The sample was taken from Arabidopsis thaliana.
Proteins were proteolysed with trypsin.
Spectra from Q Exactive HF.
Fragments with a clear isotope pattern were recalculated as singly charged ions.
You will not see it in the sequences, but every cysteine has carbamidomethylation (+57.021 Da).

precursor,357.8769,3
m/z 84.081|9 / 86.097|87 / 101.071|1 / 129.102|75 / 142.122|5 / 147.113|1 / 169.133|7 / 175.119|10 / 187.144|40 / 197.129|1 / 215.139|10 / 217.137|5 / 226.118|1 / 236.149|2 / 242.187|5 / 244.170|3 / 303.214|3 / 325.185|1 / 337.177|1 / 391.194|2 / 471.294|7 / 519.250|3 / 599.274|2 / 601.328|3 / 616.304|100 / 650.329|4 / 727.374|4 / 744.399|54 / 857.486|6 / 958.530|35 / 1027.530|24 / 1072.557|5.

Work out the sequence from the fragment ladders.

For the precursor at m/z 357.8769 in charge state 3+, the neutral mass is 1070.609 Da.

The y-ion series, read from the C-terminus, with a start of 19.018 (water plus a proton):
y1 175.119: +156.101 = R
y3 391.194: +216.075 = perhaps D + T, or E + S (order unknown)
y4 519.250: +128.056 = Q
y5 616.304: +97.054 = P
y6 744.399: +128.095 = K
y7 857.486: +113.087 = L/I
y8 958.530: +101.044 = T
Remaining mass between the last y ion and MH+: 113.09 = L/I

From these steps alone: LTLKPQ<216.075>R. Mass does not tell L from I, so L stands for either.

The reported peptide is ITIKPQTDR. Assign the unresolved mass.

TD accounts for the 216.075 gap (calc. 216.075).
Calculated mass 1070.608 Da; observed 1070.609 Da.

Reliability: confident, 99%
Fragment ions: 616.30 -> y5, 86.10 -> immonium L/I, 744.40 -> y6, 187.14 -> a2, 958.53 -> y8, 215.14 -> b2, 175.12 -> y1, 84.08 -> immonium K-NH3, 857.49 -> y7, 242.19 -> int. IK, 727.37 -> y6-NH3, 519.25 -> y4, 391.19 -> y3, 599.27 -> y5-NH3, 226.12 -> int. PQ, 197.13 -> b2-H2O, 101.07 -> immonium Q